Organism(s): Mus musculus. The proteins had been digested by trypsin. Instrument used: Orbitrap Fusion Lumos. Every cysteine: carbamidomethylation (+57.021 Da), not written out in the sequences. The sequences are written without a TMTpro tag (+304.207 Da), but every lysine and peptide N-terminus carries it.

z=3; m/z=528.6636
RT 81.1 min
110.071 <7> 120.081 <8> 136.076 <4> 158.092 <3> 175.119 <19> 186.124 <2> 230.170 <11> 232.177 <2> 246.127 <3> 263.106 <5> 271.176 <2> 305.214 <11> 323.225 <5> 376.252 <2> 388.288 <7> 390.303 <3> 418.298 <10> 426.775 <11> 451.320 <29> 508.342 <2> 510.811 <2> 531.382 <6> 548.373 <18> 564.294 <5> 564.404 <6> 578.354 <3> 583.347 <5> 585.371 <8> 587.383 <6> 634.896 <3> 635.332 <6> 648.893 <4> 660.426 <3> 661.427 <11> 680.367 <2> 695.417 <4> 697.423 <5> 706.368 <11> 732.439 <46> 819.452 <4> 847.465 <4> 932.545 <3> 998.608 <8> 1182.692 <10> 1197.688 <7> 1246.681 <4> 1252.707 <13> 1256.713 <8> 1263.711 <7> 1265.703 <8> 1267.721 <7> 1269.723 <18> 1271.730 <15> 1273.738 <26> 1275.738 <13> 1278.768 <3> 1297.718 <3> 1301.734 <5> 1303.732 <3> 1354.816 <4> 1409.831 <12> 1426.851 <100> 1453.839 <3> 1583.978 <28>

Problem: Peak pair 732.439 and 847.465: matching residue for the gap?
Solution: The gap equals 115.026 and corresponds to aspartate (D), which has a residue mass of 115.027.

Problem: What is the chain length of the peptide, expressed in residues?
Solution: 8 residues in total.

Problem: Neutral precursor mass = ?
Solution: 1582.969 Da, calculated as (m/z − 1.00728) × 3.

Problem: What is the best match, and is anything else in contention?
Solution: KDFPSILR, secure

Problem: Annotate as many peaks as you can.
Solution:
120.081,imm F
158.092,y1-NH3
175.119,y1
271.176,y2-NH3
305.214,cleaved tag
426.775,b2^2
583.347,b5-H2O^2
585.371,y5
648.893,b6^2
732.439,y6
847.465,y7
1278.768,b6-H2O
1583.978,parent

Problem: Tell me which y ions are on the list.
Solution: y1, y5, y6 and y7.

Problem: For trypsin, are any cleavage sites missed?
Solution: Count: 1. Location: after K1.

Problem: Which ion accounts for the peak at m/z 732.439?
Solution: That's y6 at m/z 732.439, in other words the last 6 residues (FPSILR), charge 1+.

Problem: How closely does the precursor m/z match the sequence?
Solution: Error in ppm: -0.1 (calculated m/z 528.6637).